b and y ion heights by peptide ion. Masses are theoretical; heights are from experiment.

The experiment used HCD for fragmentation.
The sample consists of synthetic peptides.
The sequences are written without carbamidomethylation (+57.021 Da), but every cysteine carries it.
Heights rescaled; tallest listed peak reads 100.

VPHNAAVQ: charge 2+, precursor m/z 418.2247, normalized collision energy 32
147.0764,100% (y1)|197.1284,3% (b2)|246.1448,15% (y2)|260.1373,7% (b5^2)|295.6559,2% (b6^2)
317.1819,1% (y3)|334.1874,7% (b3)|448.2303,7% (b4)|502.2620,2% (y5)|519.2674,14% (b5)
590.3045,63% (b6)|689.3729,11% (b7)|736.3737,1% (y7)

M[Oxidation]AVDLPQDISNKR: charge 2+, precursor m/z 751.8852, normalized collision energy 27
175.1190,5% (y1)|219.0798,22% (b2)|318.1482,25% (b3)|433.1751,30% (b4)|479.2592,10% (y8^2)
504.2889,8% (y4)|535.8013,12% (y9^2)|546.2592,20% (b5)|593.3148,5% (y10^2)|617.3729,12% (y5)
642.8489,10% (y11^2)|732.3999,5% (y6)|886.3975,2% (b8)|957.5112,100% (y8)|1070.5953,20% (y9)
1185.6222,30% (y10)|1284.6907,8% (y11)

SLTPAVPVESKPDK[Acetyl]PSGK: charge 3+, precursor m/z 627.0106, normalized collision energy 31
201.1234,28% (b2)|204.1343,2% (y2)|302.1711,13% (b3)|385.7058,6% (y7^2)|388.2191,9% (y4)
493.2693,3% (y9^2)|557.7906,4% (y10^2)|558.3246,9% (y5)|607.3248,2% (y11^2)|655.8512,100% (y12^2)
673.3515,1% (y6)|705.3854,19% (y13^2)|740.9039,11% (y14^2)|770.4043,29% (y7)|789.4303,40% (y15^2)
839.9542,7% (y16^2)|898.4993,3% (y8)|985.5313,6% (y9)|1114.5739,6% (y10)|1213.6423,2% (y11)
1310.6951,30% (y12)

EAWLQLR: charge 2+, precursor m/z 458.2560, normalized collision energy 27
175.1190,13% (y1)|201.0870,11% (b2)|265.1765,5% (y4^2)|288.2030,35% (y2)|358.2161,22% (y5^2)
387.1663,5% (b3)|393.7347,1% (y6^2)|416.2616,98% (y3)|529.3456,100% (y4)|715.4250,59% (y5)
786.4621,5% (y6)

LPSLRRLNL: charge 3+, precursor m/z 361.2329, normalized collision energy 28
132.1019,1% (y1)|436.2773,14% (y7^2)|475.7983,5% (b8^2)|484.8036,100% (y8^2)